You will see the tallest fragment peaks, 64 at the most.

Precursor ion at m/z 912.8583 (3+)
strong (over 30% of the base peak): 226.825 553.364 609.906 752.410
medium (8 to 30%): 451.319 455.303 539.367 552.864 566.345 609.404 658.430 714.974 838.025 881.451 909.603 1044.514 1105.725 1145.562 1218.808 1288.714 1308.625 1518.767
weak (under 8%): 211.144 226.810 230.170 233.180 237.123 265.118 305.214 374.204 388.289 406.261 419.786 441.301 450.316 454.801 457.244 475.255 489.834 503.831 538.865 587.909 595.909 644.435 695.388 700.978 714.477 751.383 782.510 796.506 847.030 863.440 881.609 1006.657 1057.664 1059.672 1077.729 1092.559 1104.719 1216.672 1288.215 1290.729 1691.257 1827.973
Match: [TMTpro]-TK[TMTpro]APVLPIYTYEGEDK[TMTpro]
Reliability: near certain, 99%
Chemical formula: C108[13C]21H205N21[15N]6O36
Precursor error: -1.3 ppm
Matched intensity: 72%
Cleavages seen: 15 of 15
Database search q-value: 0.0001
Organism: Bdellovibrio bacteriovorus
Fragment ions:
451.319  y1
566.345  y2
695.388  y3
752.410  y4
881.451  y5
1044.514  y6
1145.562  y7
1308.625  y8
1518.767  y10
1827.973  y13
406.261  b1
419.786  b2++
909.603  b3
455.303  b3++
1006.657  b4
503.831  b4++
1105.725  b5
553.364  b5++
1218.808  b6
609.906  b6++
658.430  b7++
714.974  b8++
796.506  b9++
847.030  b10++
863.440  y5-H2O
838.025  b10-H2O++
881.609  a3
1077.729  a5
211.144  int LP
237.123  int YT-CO
265.118  int YT
374.204  int PIY
475.255  int PIYT
305.214  intact tag

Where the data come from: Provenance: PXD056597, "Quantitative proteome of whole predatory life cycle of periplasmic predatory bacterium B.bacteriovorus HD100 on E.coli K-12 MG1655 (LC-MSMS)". The sample is from Bdellovibrio bacteriovorus HD100. Conditions of this sample: strain: HD100 and K-12 MG1655; material: cell pellet; genotype: wild type; medium: Ca/HEPES buffer. The sample was digested using trypsin. The instrument was Orbitrap Fusion Lumos.